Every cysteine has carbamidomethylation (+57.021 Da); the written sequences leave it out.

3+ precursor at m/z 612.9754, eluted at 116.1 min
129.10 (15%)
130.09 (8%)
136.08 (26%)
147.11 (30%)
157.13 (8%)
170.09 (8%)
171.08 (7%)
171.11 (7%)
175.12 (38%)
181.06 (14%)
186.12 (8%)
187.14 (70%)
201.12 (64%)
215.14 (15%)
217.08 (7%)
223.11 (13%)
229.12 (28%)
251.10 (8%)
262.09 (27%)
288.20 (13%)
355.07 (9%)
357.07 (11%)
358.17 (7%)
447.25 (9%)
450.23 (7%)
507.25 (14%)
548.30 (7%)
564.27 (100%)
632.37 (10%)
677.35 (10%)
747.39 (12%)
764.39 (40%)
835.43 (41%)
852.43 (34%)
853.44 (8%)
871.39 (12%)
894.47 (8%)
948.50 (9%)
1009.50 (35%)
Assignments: 175.12: y1 +R, 450.23: y4 +TSS, 507.25: y5 +G, 564.27: y6 +G, 677.35: y7 +L, 764.39: y8 +S, 835.43: y9 +A, 948.50: y10 +L, 262.09: b2 +NM[Oxidation], 871.39: b9-H2O
First choice: NM[Oxidation]PSLSAATLASLGGTSSR
ID confidence: 99%
Modified residues: oxidation on M2 | Matched intensity: 37% | Bond coverage: 9 of 18 | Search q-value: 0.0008 | Protein: Leucine-rich repeat flightless-interacting protein 1 (Lrrfip1, Q3UZ39) | Residues: 67-85

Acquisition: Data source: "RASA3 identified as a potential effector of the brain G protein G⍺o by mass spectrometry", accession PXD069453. Biological source: Mus musculus. Protease: trypsin. Recorded with HCD fragmentation (instrument: Q Exactive Plus).